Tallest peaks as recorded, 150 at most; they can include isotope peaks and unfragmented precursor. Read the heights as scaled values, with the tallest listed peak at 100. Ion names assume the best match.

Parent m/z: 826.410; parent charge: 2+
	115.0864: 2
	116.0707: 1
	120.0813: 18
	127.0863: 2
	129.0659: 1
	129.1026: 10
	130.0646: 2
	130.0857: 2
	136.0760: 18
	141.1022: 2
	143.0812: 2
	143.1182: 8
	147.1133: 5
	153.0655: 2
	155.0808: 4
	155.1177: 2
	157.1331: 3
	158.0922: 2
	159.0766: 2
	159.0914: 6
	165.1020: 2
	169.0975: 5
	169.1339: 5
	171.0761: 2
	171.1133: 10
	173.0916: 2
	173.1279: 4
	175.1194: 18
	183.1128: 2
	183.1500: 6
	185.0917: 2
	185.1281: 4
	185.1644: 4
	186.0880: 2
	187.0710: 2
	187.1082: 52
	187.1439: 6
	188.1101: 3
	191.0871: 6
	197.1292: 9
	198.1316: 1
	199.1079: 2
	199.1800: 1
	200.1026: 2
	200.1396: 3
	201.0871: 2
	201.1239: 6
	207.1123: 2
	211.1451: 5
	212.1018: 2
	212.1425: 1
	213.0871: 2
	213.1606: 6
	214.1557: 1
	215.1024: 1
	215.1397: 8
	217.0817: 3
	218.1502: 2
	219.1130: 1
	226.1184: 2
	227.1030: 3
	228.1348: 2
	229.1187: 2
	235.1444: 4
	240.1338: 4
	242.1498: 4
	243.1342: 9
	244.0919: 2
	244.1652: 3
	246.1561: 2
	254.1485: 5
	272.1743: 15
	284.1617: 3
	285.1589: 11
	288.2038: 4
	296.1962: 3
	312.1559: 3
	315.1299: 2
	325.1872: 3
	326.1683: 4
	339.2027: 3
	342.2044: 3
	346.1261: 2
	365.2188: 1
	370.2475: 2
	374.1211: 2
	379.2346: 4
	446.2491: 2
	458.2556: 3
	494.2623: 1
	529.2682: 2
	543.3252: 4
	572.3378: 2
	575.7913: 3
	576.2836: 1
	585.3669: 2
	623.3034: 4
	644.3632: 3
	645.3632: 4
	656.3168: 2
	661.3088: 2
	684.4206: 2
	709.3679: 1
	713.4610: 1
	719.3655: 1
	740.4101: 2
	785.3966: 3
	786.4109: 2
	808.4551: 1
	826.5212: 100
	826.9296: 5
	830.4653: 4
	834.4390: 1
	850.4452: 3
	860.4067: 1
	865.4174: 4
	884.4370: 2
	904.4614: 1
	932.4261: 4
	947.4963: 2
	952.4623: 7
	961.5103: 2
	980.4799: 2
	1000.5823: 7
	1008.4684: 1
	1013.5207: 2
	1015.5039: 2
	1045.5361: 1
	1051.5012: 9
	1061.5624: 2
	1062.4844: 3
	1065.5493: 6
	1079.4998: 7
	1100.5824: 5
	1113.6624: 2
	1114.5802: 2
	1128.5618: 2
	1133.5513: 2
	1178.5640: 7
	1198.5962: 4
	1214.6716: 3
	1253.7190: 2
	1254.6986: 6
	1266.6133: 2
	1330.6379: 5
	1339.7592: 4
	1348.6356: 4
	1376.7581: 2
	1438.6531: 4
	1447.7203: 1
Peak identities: 120.0813: immonium F, 136.0760: immonium Y, 143.1182: a2, 169.0975: y2-18, 171.1133: b2, 187.1082: y2, 188.1101: y2+i, 285.1589: b3, 785.3966: b7, 932.4261: b8, 1015.5039: b9-64, 1051.5012: a9, 1079.4998: b9, 1178.5640: b10, 1348.6356: b12-18, 1447.7203: b13-18
Top hit: AVNSYLHM[+15.9949]FVSTVPA [almost certain, 99%]
Cleavages seen: 7 of 14
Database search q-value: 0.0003
Protein match: Multifunctional cyclase-dehydratase-3-O-methyl transferase TcmN (tcmN1, A0ABY3YTA2)
Location: 331-345
Organism: Streptomyces rimosus
Order not fixed by the main ion series: A1-V2, S4-H7, S11-V13, P14-A15

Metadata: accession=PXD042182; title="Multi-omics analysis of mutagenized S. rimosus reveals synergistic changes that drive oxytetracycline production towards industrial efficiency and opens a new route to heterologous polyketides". Origin (species): Streptomyces rimosus subsp. rimosus. Recorded for this sample: material: cells. The protease here was trypsin. The instrument used was Q Exactive HF. The software merged each recognised isotope cluster into one peak at charge 1.